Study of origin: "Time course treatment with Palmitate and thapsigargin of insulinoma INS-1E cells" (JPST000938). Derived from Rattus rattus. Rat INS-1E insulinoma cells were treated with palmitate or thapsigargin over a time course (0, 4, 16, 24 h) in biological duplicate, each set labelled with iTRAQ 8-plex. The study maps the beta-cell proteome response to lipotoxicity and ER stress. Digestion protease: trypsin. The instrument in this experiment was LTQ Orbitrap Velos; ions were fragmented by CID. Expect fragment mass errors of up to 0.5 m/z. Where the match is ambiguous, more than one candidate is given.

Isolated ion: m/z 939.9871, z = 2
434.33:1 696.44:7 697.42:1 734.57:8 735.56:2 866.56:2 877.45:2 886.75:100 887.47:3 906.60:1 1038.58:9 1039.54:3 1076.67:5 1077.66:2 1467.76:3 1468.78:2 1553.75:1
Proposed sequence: (+304.21)-FEDATVQSDMK(+304.21) (confidence 0.60)
Measured neutral mass: 1877.960 Da
Peak labels:
mz,ion
696.44,b3
434.33,y1-NH3